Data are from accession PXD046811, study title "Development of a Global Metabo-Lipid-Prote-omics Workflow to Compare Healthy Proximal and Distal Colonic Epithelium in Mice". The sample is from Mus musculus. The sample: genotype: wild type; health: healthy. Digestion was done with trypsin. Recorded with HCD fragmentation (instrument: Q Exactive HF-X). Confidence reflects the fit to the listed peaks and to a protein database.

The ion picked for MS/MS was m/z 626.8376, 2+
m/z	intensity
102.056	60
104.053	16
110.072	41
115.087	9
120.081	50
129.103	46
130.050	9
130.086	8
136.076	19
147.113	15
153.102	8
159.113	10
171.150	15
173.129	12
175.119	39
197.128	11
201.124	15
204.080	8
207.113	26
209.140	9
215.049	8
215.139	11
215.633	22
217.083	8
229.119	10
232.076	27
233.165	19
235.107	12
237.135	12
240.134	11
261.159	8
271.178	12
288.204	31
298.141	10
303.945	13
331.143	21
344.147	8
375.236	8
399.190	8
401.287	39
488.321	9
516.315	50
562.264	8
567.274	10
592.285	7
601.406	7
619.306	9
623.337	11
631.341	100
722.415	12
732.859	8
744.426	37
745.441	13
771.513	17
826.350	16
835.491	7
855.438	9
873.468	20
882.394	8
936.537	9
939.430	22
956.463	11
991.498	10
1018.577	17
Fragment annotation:
175.12  y1
375.24  y3
488.32  y4
601.41  y5
771.51  y7
1018.58  y9
235.11  b2
207.11  a2
120.08  imm(F)
Possible identities: {"SFSC[Carbamidomethyl]GLLILSR": "98%"}
Modified residues: carbamidomethylation on C4 | Precursor error: -3.1 ppm | Explained intensity: 16% | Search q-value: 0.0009 | Neutral mass: 1251.661 Da | Residues the ladder does not order: S1-F2, S3-C4, G5-L6, L9-S10